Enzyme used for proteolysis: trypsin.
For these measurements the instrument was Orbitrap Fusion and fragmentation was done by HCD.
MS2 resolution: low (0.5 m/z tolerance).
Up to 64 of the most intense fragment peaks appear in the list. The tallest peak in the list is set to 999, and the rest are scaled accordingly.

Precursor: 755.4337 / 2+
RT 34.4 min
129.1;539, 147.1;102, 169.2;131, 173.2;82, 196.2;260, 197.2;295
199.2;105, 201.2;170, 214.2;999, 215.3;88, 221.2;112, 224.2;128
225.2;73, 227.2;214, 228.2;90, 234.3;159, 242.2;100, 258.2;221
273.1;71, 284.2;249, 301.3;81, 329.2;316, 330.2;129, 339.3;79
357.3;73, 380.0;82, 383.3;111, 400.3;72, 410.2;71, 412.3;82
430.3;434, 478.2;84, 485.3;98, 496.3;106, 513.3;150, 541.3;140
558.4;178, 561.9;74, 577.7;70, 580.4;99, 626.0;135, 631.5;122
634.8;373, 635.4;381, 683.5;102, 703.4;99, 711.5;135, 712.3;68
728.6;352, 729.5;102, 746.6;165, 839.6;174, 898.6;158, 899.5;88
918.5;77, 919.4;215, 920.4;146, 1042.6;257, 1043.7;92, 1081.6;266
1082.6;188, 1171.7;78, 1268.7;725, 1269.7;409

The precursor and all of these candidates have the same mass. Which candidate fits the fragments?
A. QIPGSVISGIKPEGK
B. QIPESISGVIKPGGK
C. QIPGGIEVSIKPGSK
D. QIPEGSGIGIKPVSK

It is D, QIPEGSGIGIKPVSK. Per candidate, the matched b and y ions number 11 for A, 8 for B, 8 for C and 14 for D.

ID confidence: secure, 98%
Interpreted peaks: 214.2 (a2); 1268.7 (y13); 129.1 (y1-H2O); 430.3 (y4); 1269.7 (y13 13C); 634.8 (y13²⁺); 728.6 (y7); 1042.6 (y11); 558.4 (y5); 839.6 (b9); 746.6 (parent-H2O²⁺); 234.3 (y2); 898.6 (y9); 541.3 (y5-NH3 or b11²⁺); 711.5 (y7-NH3); 224.2 (b2-H2O); 729.5 (y7 13C); 147.1 (y1); 242.2 (b2); 1043.7 (y11 13C); 899.5 (y9 13C); 412.3 (y4-H2O or y8-H2O²⁺); 339.3 (b3); 1171.7 (y12); 577.7 (y12-H2O²⁺); 712.3 (y7-NH3 13C)